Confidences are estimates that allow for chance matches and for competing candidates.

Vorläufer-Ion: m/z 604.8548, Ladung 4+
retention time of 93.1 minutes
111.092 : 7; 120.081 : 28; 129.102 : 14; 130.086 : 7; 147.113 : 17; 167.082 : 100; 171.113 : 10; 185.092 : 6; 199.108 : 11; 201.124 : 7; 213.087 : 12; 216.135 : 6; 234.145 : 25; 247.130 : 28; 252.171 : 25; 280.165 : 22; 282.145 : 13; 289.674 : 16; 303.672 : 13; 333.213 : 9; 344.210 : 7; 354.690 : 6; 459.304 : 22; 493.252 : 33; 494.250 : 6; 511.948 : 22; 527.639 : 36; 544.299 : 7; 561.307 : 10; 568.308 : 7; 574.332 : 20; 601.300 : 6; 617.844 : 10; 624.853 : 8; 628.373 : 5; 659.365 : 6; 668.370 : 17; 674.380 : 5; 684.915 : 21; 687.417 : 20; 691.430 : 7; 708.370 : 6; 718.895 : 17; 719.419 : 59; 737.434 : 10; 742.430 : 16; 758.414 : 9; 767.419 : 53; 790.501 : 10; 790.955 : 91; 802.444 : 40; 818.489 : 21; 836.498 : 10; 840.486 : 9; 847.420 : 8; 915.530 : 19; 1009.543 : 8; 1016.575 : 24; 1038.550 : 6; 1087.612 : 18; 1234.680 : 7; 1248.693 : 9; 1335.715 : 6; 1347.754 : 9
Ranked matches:
- EPQRLLVPDIQEIRVSPIVSK (probable, 90%)
Chemical formula: C108H186N30O32
Share of listed intensity explained: 39%
Bonds covered: 8 of 20
Protein match: Kinesin-like protein KIF1A (Kif1a, P33173)
Position in protein: 1563-1583
Species: Mus musculus
Observed mass: 2415.390 Da
Order taken from the database: E1-L6, Q11-I18
Ions assigned:
y14²⁺	790.955
b6-H2O	719.419
y14³⁺	527.639
b4-H2O	493.252
b4-H2O²⁺	247.130
y2	234.145
b7-H2O	818.489
y12²⁺	684.915
y1	147.113
y13²⁺	742.430
y1-H2O	129.102
b5-H2O²⁺	303.672
a2	199.108
b7	836.498
b6	737.434
y3	333.213
y15²⁺	840.486
y1-NH3	130.086
y2-H2O	216.135
y11²⁺	628.373

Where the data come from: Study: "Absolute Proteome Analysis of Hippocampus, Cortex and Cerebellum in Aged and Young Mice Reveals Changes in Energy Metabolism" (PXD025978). Sampled organism(s): Mus musculus. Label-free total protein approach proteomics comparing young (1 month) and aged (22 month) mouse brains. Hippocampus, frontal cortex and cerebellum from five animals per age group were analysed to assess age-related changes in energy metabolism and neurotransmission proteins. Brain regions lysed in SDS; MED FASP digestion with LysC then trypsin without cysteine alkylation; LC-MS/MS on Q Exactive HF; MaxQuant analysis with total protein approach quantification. The sample: strain: C57BL/10J; extract: SDS lysate, MED FASP LysC and trypsin digest. Digested with trypsin. The fragmentation method was HCD, and the measurements were made on Q Exactive HF.